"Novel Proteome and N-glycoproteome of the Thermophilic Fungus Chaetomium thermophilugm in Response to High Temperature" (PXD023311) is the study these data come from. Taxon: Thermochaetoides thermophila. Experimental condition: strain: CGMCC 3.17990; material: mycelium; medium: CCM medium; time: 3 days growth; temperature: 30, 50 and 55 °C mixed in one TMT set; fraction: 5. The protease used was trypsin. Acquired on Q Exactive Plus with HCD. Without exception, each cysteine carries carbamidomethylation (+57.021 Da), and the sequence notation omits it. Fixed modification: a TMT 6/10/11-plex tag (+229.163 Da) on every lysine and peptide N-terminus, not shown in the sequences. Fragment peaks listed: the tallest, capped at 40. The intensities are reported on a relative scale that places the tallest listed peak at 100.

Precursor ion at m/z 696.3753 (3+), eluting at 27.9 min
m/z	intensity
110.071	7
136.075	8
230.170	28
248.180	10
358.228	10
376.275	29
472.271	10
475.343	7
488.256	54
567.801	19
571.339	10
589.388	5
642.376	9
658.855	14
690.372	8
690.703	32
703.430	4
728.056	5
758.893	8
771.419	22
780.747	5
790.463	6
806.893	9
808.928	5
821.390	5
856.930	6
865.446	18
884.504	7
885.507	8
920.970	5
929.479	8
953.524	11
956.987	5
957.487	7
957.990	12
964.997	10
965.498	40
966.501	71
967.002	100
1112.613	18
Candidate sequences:
1. QNVAELLDYSNNVK + a sodium ion in place of a proton (+21.982 Da) (site open) | 0.90
Observed mass: 2086.104 Da
Matched peaks: 376.275 y1, 475.343 y2, 589.388 y3, 703.430 y4, 790.463 y5, 953.524 y6, 658.855 y9 2+, 758.893 y11 2+, 865.446 y13 2+, 358.228 b1, 472.271 b2, 571.339 b3, 642.376 b4, 771.419 b5, 884.504 b6, 856.930 y13-NH3 2+, 690.372 precursor-H2O 3+, 690.703 precursor-NH3 3+, 136.075 imm(Y), 230.170 intact tag, 885.507 b6 M+1